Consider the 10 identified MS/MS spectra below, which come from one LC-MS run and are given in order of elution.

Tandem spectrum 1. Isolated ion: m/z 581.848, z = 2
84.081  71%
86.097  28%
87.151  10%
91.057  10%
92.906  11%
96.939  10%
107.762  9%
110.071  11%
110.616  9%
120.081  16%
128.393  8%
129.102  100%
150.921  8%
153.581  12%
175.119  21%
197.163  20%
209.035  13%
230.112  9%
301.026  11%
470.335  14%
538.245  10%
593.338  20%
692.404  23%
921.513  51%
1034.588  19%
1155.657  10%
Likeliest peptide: KITQVAVTFR
Est. probability: 0.99
Alternative assignments: none close
Modified residues: none
Share of listed intensity explained: 47%
Observed mass: 1161.681 Da
Order not shown by the fragments: T3-Q4, A6-F9
Ion assignments:
84.081  71% (immonium K-17)
86.097  28% (immonium L/I)
87.151  10% (?)
91.057  10% (?)
92.906  11% (?)
96.939  10% (?)
107.762  9% (?)
110.071  11% (?)
110.616  9% (?)
120.081  16% (immonium F)
128.393  8% (?)
129.102  100% (?)
150.921  8% (?)
153.581  12% (?)
175.119  21% (y1)
197.163  20% (?)
209.035  13% (?)
230.112  9% (?)
301.026  11% (?)
470.335  14% (?)
538.245  10% (?)
593.338  20% (y5)
692.404  23% (y6)
921.513  51% (y8)
1034.588  19% (y9)
1155.657  10% (?)

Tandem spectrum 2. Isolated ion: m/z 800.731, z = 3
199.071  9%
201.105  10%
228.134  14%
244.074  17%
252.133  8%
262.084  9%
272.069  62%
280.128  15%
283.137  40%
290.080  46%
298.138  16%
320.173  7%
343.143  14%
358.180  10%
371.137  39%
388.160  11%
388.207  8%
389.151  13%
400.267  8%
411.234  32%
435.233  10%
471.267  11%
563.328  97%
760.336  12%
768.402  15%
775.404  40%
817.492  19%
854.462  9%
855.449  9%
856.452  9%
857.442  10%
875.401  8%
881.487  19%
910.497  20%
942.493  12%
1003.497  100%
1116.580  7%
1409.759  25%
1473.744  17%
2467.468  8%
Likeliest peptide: EC(cam)VQPGQKPM(ox)LIPMPDYRPK
Est. probability: 0.90
Alternative assignments: none close
Modified residues: carbamidomethylation on C2 and oxidation on M10
Share of listed intensity explained: 76%
Observed mass: 2399.171 Da
Order not shown by the fragments: E1-C2, P5-K8, P9-L11, P13-M14, P15-D16, R18-K20
Ion assignments:
199.071  9% (?)
201.105  10% (?)
228.134  14% (internal VQ)
244.074  17% (?)
252.133  8% (?)
262.084  9% (a2)
272.069  62% (b2-18)
280.128  15% (?)
283.137  40% (internal QPG)
290.080  46% (b2)
298.138  16% (?)
320.173  7% (internal YR)
343.143  14% (?)
358.180  10% (internal PM(ox)L)
371.137  39% (b3-18)
388.160  11% (internal C(cam)VQ)
388.207  8% (y6^2+)
389.151  13% (b3)
400.267  8% (y3)
411.234  32% (internal PGQK)
435.233  10% (?)
471.267  11% (?)
563.328  97% (y4)
760.336  12% (internal PMPDYR)
768.402  15% (?)
775.404  40% (y6)
817.492  19% (?)
854.462  9% (?)
855.449  9% (?)
856.452  9% (y14-18^2+)
857.442  10% (?)
875.401  8% (?)
881.487  19% (?)
910.497  20% (y16-64^2+)
942.493  12% (y16^2+)
1003.497  100% (y8)
1116.580  7% (y9)
1409.759  25% (y12-64)
1473.744  17% (y12)
2467.468  8% (?)

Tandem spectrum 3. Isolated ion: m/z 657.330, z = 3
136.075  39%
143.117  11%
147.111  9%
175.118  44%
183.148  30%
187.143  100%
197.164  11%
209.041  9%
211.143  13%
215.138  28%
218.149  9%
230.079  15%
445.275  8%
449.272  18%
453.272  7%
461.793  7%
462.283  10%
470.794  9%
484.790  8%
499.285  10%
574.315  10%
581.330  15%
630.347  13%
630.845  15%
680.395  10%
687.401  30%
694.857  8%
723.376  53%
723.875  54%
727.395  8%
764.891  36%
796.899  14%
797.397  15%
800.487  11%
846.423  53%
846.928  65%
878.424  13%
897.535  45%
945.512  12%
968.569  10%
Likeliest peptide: TLYM(ox)GEASRPFLVQADR
Est. probability: 0.90
Alternative assignments: none close
Modified residues: oxidation on M4
Share of listed intensity explained: 63%
Observed mass: 1968.968 Da
Order not shown by the fragments: T1-L2, G5-E6, A7-R9, P10-D16
Ion assignments:
136.075  39% (immonium Y)
143.117  11% (?)
147.111  9% (?)
175.118  44% (y1)
183.148  30% (?)
187.143  100% (a2)
197.164  11% (?)
209.041  9% (?)
211.143  13% (?)
215.138  28% (b2)
218.149  9% (?)
230.079  15% (?)
445.275  8% (?)
449.272  18% (?)
453.272  7% (?)
461.793  7% (?)
462.283  10% (?)
470.794  9% (?)
484.790  8% (?)
499.285  10% (?)
574.315  10% (?)
581.330  15% (?)
630.347  13% (y11^2+)
630.845  15% (y11^2+ iso1)
680.395  10% (?)
687.401  30% (?)
694.857  8% (?)
723.376  53% (y13^2+)
723.875  54% (y13^2+ iso1)
727.395  8% (?)
764.891  36% (y14-64^2+)
796.899  14% (y14^2+)
797.397  15% (y14^2+ iso1)
800.487  11% (?)
846.423  53% (y15-64^2+)
846.928  65% (y15-64^2+ iso1)
878.424  13% (y15^2+)
897.535  45% (?)
945.512  12% (y8)
968.569  10% (?)

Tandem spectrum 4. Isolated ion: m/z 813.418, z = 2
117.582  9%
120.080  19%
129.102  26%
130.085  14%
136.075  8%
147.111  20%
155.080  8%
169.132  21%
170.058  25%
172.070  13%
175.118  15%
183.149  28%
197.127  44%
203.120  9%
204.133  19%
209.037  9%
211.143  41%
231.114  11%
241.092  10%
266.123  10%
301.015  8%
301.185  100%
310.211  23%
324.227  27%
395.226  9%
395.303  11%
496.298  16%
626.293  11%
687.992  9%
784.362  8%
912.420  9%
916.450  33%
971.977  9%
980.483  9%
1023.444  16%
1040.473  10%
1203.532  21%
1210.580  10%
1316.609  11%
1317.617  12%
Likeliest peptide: VPLLYQQSAC(cam)ATFK
Est. probability: 0.99
Alternative assignments: none close
Modified residues: carbamidomethylation on C10
Share of listed intensity explained: 43%
Observed mass: 1624.821 Da
Order not shown by the fragments: V1-P2, S8-A9, C10-A11, T12-F13
Ion assignments:
117.582  9% (?)
120.080  19% (immonium F)
129.102  26% (y1-18)
130.085  14% (y1-17)
136.075  8% (immonium Y)
147.111  20% (y1)
155.080  8% (?)
169.132  21% (a2)
170.058  25% (?)
172.070  13% (?)
175.118  15% (?)
183.149  28% (?)
197.127  44% (b2)
203.120  9% (?)
204.133  19% (?)
209.037  9% (?)
211.143  41% (?)
231.114  11% (?)
241.092  10% (?)
266.123  10% (?)
301.015  8% (?)
301.185  100% (?)
310.211  23% (b3)
324.227  27% (internal PLL)
395.226  9% (y3)
395.303  11% (?)
496.298  16% (?)
626.293  11% (y5)
687.992  9% (?)
784.362  8% (y7)
912.420  9% (y8)
916.450  33% (?)
971.977  9% (?)
980.483  9% (?)
1023.444  16% (y9-17)
1040.473  10% (y9)
1203.532  21% (y10)
1210.580  10% (?)
1316.609  11% (y11)
1317.617  12% (y11 iso1)

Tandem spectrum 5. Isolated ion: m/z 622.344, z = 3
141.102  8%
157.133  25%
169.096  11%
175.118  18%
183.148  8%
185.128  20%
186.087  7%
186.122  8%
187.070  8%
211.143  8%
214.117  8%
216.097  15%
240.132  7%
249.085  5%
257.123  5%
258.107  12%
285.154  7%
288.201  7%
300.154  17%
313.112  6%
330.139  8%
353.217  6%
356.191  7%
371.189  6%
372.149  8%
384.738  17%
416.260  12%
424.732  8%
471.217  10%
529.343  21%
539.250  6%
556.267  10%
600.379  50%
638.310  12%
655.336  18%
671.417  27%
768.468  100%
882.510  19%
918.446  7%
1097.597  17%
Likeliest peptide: LADAANVISQNPAALQLR
Est. probability: 0.99
Alternative assignments: none close
Modified residues: none
Share of listed intensity explained: 90%
Observed mass: 1864.010 Da
Order not shown by the fragments: L1-A2, A5-N6, S9-Q10
Ion assignments:
141.102  8% (internal PA-28)
157.133  25% (a2)
169.096  11% (internal PA)
175.118  18% (y1)
183.148  8% (?)
185.128  20% (b2)
186.087  7% (internal AN)
186.122  8% (internal NV-28)
187.070  8% (internal AD)
211.143  8% (?)
214.117  8% (internal NV)
216.097  15% (internal SQ)
240.132  7% (internal PAA)
249.085  5% (?)
257.123  5% (internal AAN)
258.107  12% (internal ADA)
285.154  7% (internal ANV)
288.201  7% (y2)
300.154  17% (b3)
313.112  6% (?)
330.139  8% (internal SQN)
353.217  6% (internal PAAL)
356.191  7% (internal AANV)
371.189  6% (b4)
372.149  8% (internal DAAN)
384.738  17% (y7^2+)
416.260  12% (y3)
424.732  8% (?)
471.217  10% (?)
529.343  21% (y4)
539.250  6% (?)
556.267  10% (b6)
600.379  50% (y5)
638.310  12% (b7-17)
655.336  18% (b7)
671.417  27% (y6)
768.468  100% (y7)
882.510  19% (y8)
918.446  7% (?)
1097.597  17% (y10)

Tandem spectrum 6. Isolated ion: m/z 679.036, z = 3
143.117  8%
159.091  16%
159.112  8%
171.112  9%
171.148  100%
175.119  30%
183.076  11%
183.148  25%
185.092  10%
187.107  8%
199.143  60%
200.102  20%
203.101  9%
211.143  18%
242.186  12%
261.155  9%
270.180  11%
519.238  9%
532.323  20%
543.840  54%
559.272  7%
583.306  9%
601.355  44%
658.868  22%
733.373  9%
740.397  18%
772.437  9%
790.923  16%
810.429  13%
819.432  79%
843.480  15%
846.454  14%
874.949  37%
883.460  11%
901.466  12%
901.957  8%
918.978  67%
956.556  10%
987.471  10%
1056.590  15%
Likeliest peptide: VVAQGTYDDLLATRPIFR
Est. probability: 0.99
Alternative assignments: none close
Modified residues: none
Share of listed intensity explained: 81%
Observed mass: 2034.086 Da
Order not shown by the fragments: L10-R14, P15-F17
Ion assignments:
143.117  8% (internal VA-28)
159.091  16% (?)
159.112  8% (?)
171.112  9% (internal VA)
171.148  100% (a2)
175.119  30% (y1)
183.076  11% (?)
183.148  25% (internal PI-28)
185.092  10% (?)
187.107  8% (?)
199.143  60% (b2)
200.102  20% (internal AQ)
203.101  9% (?)
211.143  18% (internal PI)
242.186  12% (a3)
261.155  9% (?)
270.180  11% (b3)
519.238  9% (?)
532.323  20% (y4)
543.840  54% (y9^2+)
559.272  7% (?)
583.306  9% (?)
601.355  44% (y10^2+)
658.868  22% (y11^2+)
733.373  9% (?)
740.397  18% (y12^2+)
772.437  9% (y6-17)
790.923  16% (y13^2+)
810.429  13% (y14-18^2+)
819.432  79% (y14^2+)
843.480  15% (y7-17)
846.454  14% (?)
874.949  37% (y15-17^2+)
883.460  11% (y15^2+)
901.466  12% (?)
901.957  8% (?)
918.978  67% (y16^2+)
956.556  10% (y8-17)
987.471  10% (?)
1056.590  15% (?)
Probable second peptide in the scan: TTVEQIM(ox)SAPILTIEENK [z=3] - 203.101 = b2 | 261.155 = y2 | 519.238 = y4 | 559.272 = b5 | 733.373 = y6 | 846.454 = y7 | 1056.590 = y9

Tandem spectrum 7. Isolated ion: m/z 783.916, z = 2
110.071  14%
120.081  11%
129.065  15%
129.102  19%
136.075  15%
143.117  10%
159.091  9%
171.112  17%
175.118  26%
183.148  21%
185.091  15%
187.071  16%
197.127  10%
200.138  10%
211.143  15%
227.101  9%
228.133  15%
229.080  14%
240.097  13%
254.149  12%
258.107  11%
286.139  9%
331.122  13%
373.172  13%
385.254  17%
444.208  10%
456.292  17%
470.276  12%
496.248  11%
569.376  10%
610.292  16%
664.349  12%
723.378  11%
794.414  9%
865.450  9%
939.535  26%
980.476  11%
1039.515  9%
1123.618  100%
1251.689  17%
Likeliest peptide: SDLGAPSPSWLAPLR
Est. probability: 0.99
Alternative assignments: none close
Modified residues: none
Share of listed intensity explained: 57%
Observed mass: 1565.817 Da
Order not shown by the fragments: S1-L3, P6-S7, P8-W10, P13-L14
Ion assignments:
110.071  14% (?)
120.081  11% (?)
129.065  15% (internal GA)
129.102  19% (?)
136.075  15% (?)
143.117  10% (internal LG-28)
159.091  9% (immonium W)
171.112  17% (internal LG)
175.118  26% (y1)
183.148  21% (internal PL-28)
185.091  15% (internal PS)
187.071  16% (?)
197.127  10% (?)
200.138  10% (?)
211.143  15% (internal PL)
227.101  9% (?)
228.133  15% (?)
229.080  14% (?)
240.097  13% (?)
254.149  12% (?)
258.107  11% (?)
286.139  9% (internal DLG)
331.122  13% (?)
373.172  13% (b4)
385.254  17% (y3)
444.208  10% (b5)
456.292  17% (y4)
470.276  12% (y8^2+)
496.248  11% (?)
569.376  10% (y5)
610.292  16% (?)
664.349  12% (?)
723.378  11% (?)
794.414  9% (?)
865.450  9% (?)
939.535  26% (y8)
980.476  11% (?)
1039.515  9% (?)
1123.618  100% (y10)
1251.689  17% (y12)
Probable second peptide in the scan: EQVGWHYTNSGIDAALNGTYR [z=3] - 258.107 = b2 | 496.248 = y4 | 610.292 = y5 | 723.378 = y6 | 794.414 = y7 | 865.450 = y8 | 980.476 = y9

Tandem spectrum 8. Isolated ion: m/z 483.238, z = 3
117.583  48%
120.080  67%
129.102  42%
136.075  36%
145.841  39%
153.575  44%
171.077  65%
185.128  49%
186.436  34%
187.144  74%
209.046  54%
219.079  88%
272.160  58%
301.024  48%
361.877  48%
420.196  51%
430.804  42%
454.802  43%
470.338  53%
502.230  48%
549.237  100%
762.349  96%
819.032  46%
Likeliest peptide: DMLAAIAGGVENMR
Est. probability: 0.90
Alternative assignments: none close
Modified residues: none
Share of listed intensity explained: 30%
Observed mass: 1446.692 Da
Order not shown by the fragments: D1-A5, I6-A7, G8-V10, N12-R14
Ion assignments:
117.583  48% (?)
120.080  67% (?)
129.102  42% (?)
136.075  36% (?)
145.841  39% (?)
153.575  44% (?)
171.077  65% (?)
185.128  49% (?)
186.436  34% (?)
187.144  74% (?)
209.046  54% (?)
219.079  88% (a2)
272.160  58% (?)
301.024  48% (?)
361.877  48% (?)
420.196  51% (y3)
430.804  42% (?)
454.802  43% (?)
470.338  53% (?)
502.230  48% (b5)
549.237  100% (y4)
762.349  96% (y7)
819.032  46% (?)

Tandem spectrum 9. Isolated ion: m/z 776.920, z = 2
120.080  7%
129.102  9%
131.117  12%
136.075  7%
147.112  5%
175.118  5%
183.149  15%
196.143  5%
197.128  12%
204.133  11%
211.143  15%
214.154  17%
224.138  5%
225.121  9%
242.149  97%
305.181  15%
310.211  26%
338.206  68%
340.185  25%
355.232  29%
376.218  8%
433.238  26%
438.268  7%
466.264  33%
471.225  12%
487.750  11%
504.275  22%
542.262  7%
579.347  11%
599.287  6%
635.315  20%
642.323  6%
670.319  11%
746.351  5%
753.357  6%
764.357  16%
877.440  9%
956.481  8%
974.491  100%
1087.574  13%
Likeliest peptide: (pyro)-QIIQLPLEMAGATGK
Est. probability: 0.99
Alternative assignments: none close
Modified residues: cyclisation to pyroglutamate on the N-terminus
Share of listed intensity explained: 91%
Observed mass: 1551.825 Da
Order not shown by the fragments: Q1-I2
Ion assignments:
120.080  7% (?)
129.102  9% (y1-18)
131.117  12% (?)
136.075  7% (?)
147.112  5% (y1)
175.118  5% (?)
183.149  15% (internal LP-28)
196.143  5% (?)
197.128  12% (a2)
204.133  11% (y2)
211.143  15% (internal LP)
214.154  17% (internal IQ-28)
224.138  5% (?)
225.121  9% (b2)
242.149  97% (internal IQ)
305.181  15% (y3)
310.211  26% (a3)
338.206  68% (b3)
340.185  25% (internal PLE)
355.232  29% (internal IIQ)
376.218  8% (y4)
433.238  26% (y5)
438.268  7% (a4)
466.264  33% (b4)
471.225  12% (internal PLEM)
487.750  11% (y10^2+)
504.275  22% (y6)
542.262  7% (internal PLEMA)
579.347  11% (b5)
599.287  6% (internal PLEMAG)
635.315  20% (y7)
642.323  6% (?)
670.319  11% (?)
746.351  5% (y8-18)
753.357  6% (?)
764.357  16% (y8)
877.440  9% (y9)
956.481  8% (y10-18)
974.491  100% (y10)
1087.574  13% (y11)

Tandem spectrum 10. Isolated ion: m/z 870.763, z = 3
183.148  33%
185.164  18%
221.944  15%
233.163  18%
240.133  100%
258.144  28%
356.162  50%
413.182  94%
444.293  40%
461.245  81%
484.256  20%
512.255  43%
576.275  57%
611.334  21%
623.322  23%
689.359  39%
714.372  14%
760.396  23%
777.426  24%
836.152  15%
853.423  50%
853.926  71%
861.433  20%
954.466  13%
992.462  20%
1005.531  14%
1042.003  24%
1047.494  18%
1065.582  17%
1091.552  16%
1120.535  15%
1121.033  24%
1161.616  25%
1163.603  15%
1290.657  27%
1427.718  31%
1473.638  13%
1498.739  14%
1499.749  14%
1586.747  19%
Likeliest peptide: GTVIFADGSTYAHEGVLDFADVGLR
Est. probability: 0.90
Alternative assignments: none close
Modified residues: none
Share of listed intensity explained: 32%
Observed mass: 2609.267 Da
Order not shown by the fragments: G1-V3, F5-Y11, G15-V16, L17-D18, F19-D21, V22-R25
Ion assignments:
183.148  33% (?)
185.164  18% (?)
221.944  15% (?)
233.163  18% (?)
240.133  100% (b3-18)
258.144  28% (b3)
356.162  50% (?)
413.182  94% (?)
444.293  40% (y4)
461.245  81% (?)
484.256  20% (?)
512.255  43% (?)
576.275  57% (?)
611.334  21% (?)
623.322  23% (?)
689.359  39% (?)
714.372  14% (y13^2+)
760.396  23% (y7-17)
777.426  24% (y7)
836.152  15% (?)
853.423  50% (?)
853.926  71% (?)
861.433  20% (?)
954.466  13% (?)
992.462  20% (?)
1005.531  14% (y9)
1042.003  24% (?)
1047.494  18% (?)
1065.582  17% (?)
1091.552  16% (?)
1120.535  15% (y21^2+)
1121.033  24% (y21^2+ iso1)
1161.616  25% (y11)
1163.603  15% (?)
1290.657  27% (y12)
1427.718  31% (y13)
1473.638  13% (?)
1498.739  14% (y14)
1499.749  14% (y14 iso1)
1586.747  19% (?)

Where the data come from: This sample is of Nitrospira moscoviensis origin. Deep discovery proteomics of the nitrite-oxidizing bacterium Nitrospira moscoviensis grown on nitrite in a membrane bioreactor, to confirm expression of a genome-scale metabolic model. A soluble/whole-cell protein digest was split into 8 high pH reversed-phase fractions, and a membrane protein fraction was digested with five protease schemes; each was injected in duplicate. The sample: run type: fraction series; strain: M-1; genome: NZ_CP011801.1; material: cells; medium: NOB mineral salts medium with nitrite; setting: membrane bioreactor, steady state; extract: soluble protein fraction, high pH reversed-phase fractionated; fraction: high pH fraction 6. The peptides come from proteins digested with trypsin. Instrument for these spectra: Q Exactive.